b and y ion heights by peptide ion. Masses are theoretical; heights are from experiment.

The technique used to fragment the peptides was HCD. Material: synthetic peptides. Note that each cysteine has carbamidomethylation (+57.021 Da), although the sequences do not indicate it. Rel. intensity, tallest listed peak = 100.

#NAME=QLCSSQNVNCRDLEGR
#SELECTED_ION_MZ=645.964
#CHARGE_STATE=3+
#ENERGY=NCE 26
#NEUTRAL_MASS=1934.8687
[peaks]
847.870 -> 100 <y14++>
767.855 -> 87 <y13++>
724.339 -> 53 <y12++>
680.823 -> 29 <y11++>
616.794 -> 25 <y10++>
510.238 -> 20 <y8++>
242.150 -> 12 <b2+>
559.772 -> 9 <y9++>
904.412 -> 8 <y15++>
232.140 -> 6 <y2+>
402.181 -> 5 <b3+>
453.217 -> 4 <y7++>
474.267 -> 3 <y4+>
END

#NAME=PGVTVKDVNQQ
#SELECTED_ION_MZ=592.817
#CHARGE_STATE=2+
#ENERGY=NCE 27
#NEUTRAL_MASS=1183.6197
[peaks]
147.076 -> 100 <y1+>
254.150 -> 81 <b3+>
155.081 -> 80 <b2+>
931.484 -> 74 <y8+>
1038.558 -> 68 <b10+>
910.499 -> 60 <b9+>
519.783 -> 58 <b10++>
454.266 -> 44 <b5+>
731.368 -> 43 <y6+>
796.456 -> 38 <b8+>
275.135 -> 36 <y2+>
1087.574 -> 33 <y10+>
355.198 -> 30 <b4+>
830.437 -> 29 <y7+>
389.178 -> 23 <y3+>
582.361 -> 22 <b6+>
455.753 -> 19 <b9++>
1030.553 -> 18 <y9+>
603.273 -> 9 <y5+>
488.246 -> 7 <y4+>
398.732 -> 2 <b8++>
466.246 -> 2 <y8++>
349.198 -> 2 <b7++>
END

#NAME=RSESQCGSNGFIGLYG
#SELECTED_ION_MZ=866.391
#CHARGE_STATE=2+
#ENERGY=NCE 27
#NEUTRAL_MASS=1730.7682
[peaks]
239.103 -> 100 <y2+>
690.802 -> 86 <b13++>
1210.491 -> 56 <b11+>
1323.575 -> 51 <b12+>
1380.596 -> 45 <b13+>
1493.680 -> 39 <b14+>
532.215 -> 33 <b10++>
1063.422 -> 31 <b10+>
605.749 -> 30 <b11++>
747.344 -> 27 <b14++>
662.291 -> 15 <b12++>
588.274 -> 14 <b5+>
522.292 -> 11 <y5+>
1006.401 -> 10 <b9+>
409.208 -> 9 <y4+>
352.187 -> 7 <y3+>
END

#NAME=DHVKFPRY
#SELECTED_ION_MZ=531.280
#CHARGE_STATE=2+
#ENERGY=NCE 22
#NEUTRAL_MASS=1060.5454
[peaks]
473.767 -> 100 <y7++>
253.093 -> 75 <b2+>
182.081 -> 75 <y1+>
710.398 -> 74 <y5+>
352.162 -> 64 <b3+>
809.467 -> 50 <y6+>
582.303 -> 39 <y4+>
440.743 -> 26 <b7++>
435.235 -> 15 <y3+>
480.257 -> 12 <b4+>
627.325 -> 7 <b5+>
END

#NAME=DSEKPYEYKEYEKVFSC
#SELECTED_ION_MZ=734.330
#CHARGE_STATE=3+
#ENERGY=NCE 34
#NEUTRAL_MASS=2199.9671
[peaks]
179.048 -> 100 <y1+>
266.081 -> 60 <y2+>
413.149 -> 12 <y3+>
203.066 -> 11 <b2+>
640.312 -> 9 <y5+>
871.393 -> 8 <y13++>
849.362 -> 7 <b7+>
932.418 -> 6 <y7+>
769.355 -> 5 <y6+>
1012.426 -> 5 <b8+>
1061.461 -> 5 <y8+>
635.285 -> 4 <b10++>
332.109 -> 4 <b3+>
460.204 -> 4 <b4+>
595.282 -> 3 <y9++>
720.320 -> 3 <b6+>
676.813 -> 2 <y10++>
845.386 -> 2 <b13++>
512.217 -> 2 <y4+>
1189.556 -> 2 <y9+>
894.920 -> 2 <b14++>
741.334 -> 2 <y11++>
935.440 -> 1 <y14++>
781.338 -> 1 <b12++>
822.866 -> 1 <y12++>
1043.477 -> 1 <y16++>
1140.521 -> 1 <b9+>
968.454 -> 1 <b15++>
1011.970 -> 1 <b16++>
425.185 -> 1 <b7++>
END

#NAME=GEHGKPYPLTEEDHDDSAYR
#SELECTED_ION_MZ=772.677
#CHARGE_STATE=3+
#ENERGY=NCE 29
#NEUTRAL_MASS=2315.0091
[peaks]
774.334 -> 100 <y13++>
904.392 -> 91 <y15++>
509.247 -> 45 <b5+>
996.950 -> 44 <y17++>
324.130 -> 28 <b3+>
381.152 -> 22 <b4+>
726.305 -> 21 <y6+>
611.278 -> 19 <y5+>
496.251 -> 18 <y4+>
1337.524 -> 17 <y11+>
669.266 -> 16 <y11++>
968.440 -> 16 <y16++>
432.186 -> 15 <y7++>
727.333 -> 12 <b13++>
863.364 -> 12 <y7+>
769.363 -> 11 <b7+>
175.119 -> 11 <y1+>
554.221 -> 8 <y9++>
605.299 -> 8 <b11++>
END

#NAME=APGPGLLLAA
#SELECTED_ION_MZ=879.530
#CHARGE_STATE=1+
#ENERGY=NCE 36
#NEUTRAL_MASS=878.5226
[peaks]
493.277 -> 100 <b6+>
606.361 -> 78 <b7+>
719.445 -> 38 <b8+>
380.193 -> 31 <b5+>
808.493 -> 26 <y9+>
169.097 -> 23 <b2+>
226.119 -> 22 <b3+>
654.419 -> 16 <y7+>
790.482 -> 12 <b9+>
161.092 -> 7 <y2+>
323.171 -> 6 <b4+>
711.440 -> 4 <y8+>
274.176 -> 3 <y3+>
387.260 -> 2 <y4+>
END

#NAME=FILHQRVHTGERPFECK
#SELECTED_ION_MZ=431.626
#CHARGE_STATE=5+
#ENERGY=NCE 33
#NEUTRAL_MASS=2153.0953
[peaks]
594.294 -> 100 <y14+++>
548.607 -> 72 <y13+++>
307.143 -> 38 <y2+>
147.113 -> 31 <y1+>
631.988 -> 18 <y15+++>
511.740 -> 13 <y8++>
562.264 -> 12 <y9++>
758.378 -> 11 <y12++>
261.160 -> 9 <b2+>
505.921 -> 8 <y12+++>
822.407 -> 8 <y13++>
680.307 -> 8 <y5+>
418.708 -> 6 <y6++>
436.186 -> 4 <y3+>
1022.472 -> 4 <y8+>
END

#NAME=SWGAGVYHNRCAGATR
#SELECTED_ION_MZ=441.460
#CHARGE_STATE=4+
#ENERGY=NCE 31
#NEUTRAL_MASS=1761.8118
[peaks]
603.283 -> 100 <y10++>
681.328 -> 58 <y12++>
521.752 -> 53 <y9++>
497.241 -> 28 <y14+++>
453.222 -> 27 <y8++>
454.555 -> 23 <y12+++>
402.525 -> 14 <y10+++>
159.092 -> 13 <W immonium>
478.234 -> 13 <y13+++>
274.119 -> 12 <b2+>
652.817 -> 12 <y11++>
348.170 -> 8 <y9+++>
745.357 -> 8 <y14++>
175.119 -> 8 <y1+>
435.547 -> 7 <y11+++>
404.225 -> 6 <y4+>
635.293 -> 5 <y6+>
396.201 -> 4 <y7++>
716.847 -> 3 <y13++>
475.262 -> 3 <y5+>
331.140 -> 1 <b3+>
END

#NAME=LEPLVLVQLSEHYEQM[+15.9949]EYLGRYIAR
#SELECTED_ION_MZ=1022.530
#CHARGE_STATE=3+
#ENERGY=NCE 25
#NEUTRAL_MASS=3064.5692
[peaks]
243.134 -> 100 <b2+>
552.339 -> 84 <b5+>
1257.626 -> 77 <y20++>
1151.550 -> 69 <y18++>
1030.978 -> 66 <y16++>
1201.084 -> 54 <y19++>
665.423 -> 54 <b6+>
453.271 -> 41 <b4+>
1087.520 -> 38 <y17++>
764.492 -> 36 <b7+>
340.187 -> 29 <b3+>
1307.160 -> 28 <y21++>
1412.229 -> 22 <y23++>
922.941 -> 22 <y14++>
987.462 -> 20 <y15++>
892.550 -> 14 <b8+>
175.119 -> 12 <y1+>
1005.634 -> 11 <b9+>
506.290 -> 11 <y8++>
854.412 -> 10 <y13++>
1363.702 -> 8 <y22++>
772.880 -> 5 <y12++>
END

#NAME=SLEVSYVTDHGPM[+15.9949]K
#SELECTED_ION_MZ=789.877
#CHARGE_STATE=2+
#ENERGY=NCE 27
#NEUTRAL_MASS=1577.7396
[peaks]
330.166 -> 100 <b3+>
1150.520 -> 78 <y10+>
201.123 -> 71 <b2+>
801.356 -> 55 <y7+>
900.424 -> 42 <y8+>
1063.488 -> 38 <y9+>
585.281 -> 36 <y5+>
700.308 -> 33 <y6+>
448.222 -> 26 <y4+>
1249.588 -> 26 <y11+>
689.819 -> 24 <y12++>
429.234 -> 22 <b4+>
625.298 -> 20 <y11++>
1378.631 -> 12 <y12+>
516.266 -> 11 <b5+>
575.763 -> 10 <y10++>
391.201 -> 10 <y3+>
1131.532 -> 10 <b10+>
679.330 -> 10 <b6+>
746.361 -> 5 <y13++>
879.446 -> 5 <b8+>
778.398 -> 5 <b7+>
294.148 -> 4 <y2+>
643.307 -> 4 <b12++>
147.113 -> 2 <y1+>
END